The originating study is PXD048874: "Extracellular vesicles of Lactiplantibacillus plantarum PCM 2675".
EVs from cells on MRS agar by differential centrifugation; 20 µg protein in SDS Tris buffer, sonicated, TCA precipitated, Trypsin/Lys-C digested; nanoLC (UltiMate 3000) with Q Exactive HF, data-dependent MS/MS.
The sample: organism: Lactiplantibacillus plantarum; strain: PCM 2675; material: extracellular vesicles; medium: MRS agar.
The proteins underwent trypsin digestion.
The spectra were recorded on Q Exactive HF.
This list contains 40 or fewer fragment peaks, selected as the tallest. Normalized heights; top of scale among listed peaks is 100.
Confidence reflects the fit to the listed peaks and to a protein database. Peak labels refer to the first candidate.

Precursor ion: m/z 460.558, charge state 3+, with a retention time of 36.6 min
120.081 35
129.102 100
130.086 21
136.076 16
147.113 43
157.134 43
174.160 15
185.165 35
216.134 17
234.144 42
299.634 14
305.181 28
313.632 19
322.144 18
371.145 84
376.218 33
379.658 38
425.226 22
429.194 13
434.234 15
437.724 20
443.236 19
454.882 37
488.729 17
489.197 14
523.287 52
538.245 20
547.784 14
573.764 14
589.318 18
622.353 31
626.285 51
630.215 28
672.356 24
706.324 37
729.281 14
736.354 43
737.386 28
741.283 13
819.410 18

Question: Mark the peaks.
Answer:
y1 +K	147.11
y2 +S	234.14
y3 +A	305.18
y4 +A	376.22
y5 +F	523.29
y6 +V	622.35
y7 +D	737.39
y8^2+ +H	437.72
y11^2+ +DFD	626.29
b5^2+	322.14
b6^2+ +D	379.66
b7^2+ +V	429.19
b9^2+ +FA	538.25
b10^2+ +A	573.76
y1-H2O	129.10
y1-NH3	130.09
b4-NH3	489.20
b5-NH3^2+	313.63
b6-NH3	741.28
b6-NH3^2+	371.15
a2	216.13
prec-NH3^3+	454.88
Imm-F	120.08

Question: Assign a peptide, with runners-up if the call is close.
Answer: KDFDHDVFAASK, very high, 99%

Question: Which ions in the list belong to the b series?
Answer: b5, b6, b7, b9 and b10.

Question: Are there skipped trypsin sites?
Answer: 1 left uncut: after K1.

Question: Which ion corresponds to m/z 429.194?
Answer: The signal at m/z 429.194 corresponds to b7^2+, namely the first 7 residues (KDFDHDV), charge 2+.